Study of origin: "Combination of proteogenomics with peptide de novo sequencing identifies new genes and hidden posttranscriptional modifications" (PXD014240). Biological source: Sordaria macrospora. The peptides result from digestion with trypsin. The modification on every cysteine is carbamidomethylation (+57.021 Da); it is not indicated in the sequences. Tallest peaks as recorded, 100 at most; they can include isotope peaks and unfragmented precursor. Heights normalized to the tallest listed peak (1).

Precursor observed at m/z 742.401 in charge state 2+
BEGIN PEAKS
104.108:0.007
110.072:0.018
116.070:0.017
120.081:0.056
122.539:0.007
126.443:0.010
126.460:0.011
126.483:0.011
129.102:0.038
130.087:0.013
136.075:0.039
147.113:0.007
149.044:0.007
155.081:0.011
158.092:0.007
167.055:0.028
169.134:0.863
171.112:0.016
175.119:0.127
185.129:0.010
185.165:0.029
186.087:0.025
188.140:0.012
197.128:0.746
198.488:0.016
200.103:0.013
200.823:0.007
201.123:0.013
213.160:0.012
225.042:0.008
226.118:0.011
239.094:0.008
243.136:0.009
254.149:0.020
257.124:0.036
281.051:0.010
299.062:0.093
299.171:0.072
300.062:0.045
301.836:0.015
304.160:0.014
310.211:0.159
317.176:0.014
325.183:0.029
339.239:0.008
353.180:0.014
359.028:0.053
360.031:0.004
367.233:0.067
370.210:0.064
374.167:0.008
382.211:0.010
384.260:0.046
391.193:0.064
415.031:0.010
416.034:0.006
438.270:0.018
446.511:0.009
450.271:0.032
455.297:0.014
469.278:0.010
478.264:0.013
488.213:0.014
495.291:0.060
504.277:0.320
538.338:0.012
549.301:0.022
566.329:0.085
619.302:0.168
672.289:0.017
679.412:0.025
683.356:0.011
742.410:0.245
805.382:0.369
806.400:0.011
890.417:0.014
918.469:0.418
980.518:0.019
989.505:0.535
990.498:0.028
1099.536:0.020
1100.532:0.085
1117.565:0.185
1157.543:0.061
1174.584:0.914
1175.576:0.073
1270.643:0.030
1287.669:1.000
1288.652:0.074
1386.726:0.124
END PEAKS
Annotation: 175.12 y1, 304.16 y2, 391.19 y3, 504.28 y4, 619.30 y5, 805.38 y6, 918.47 y7, 989.51 y8, 1117.57 y9, 1174.58 y10, 1287.67 y11, 1386.73 y12, 197.13 b2, 310.21 b3, 367.23 b4, 495.29 b5, 566.33 b6, 679.41 b7, 980.52 b9, 158.09 y1-NH3, 374.17 y3-NH3, 1100.53 y9-NH3, 1270.64 y11-NH3, 478.26 b5-NH3, 549.30 b6-NH3, 169.13 a2, 339.24 a4, 538.34 a6, 171.11 internal LG, 185.13 internal AL, 185.17 internal VL-CO, 186.09 internal GQ, 200.10 internal QA, 201.12 internal LS, 213.16 internal VL, 257.12 internal GQA, 299.17 internal LGQ, 370.21 internal LGQA
Proposed sequence: PVLGQALWDLSER
Certainty: 0.99
Modified residues: none | From protein: Uncharacterized protein (SMACR_03183, A0A8S8ZYU0) | Residues: 304-316 | Measured neutral mass: 1482.787 Da | Specificity: one end was not made by the enzyme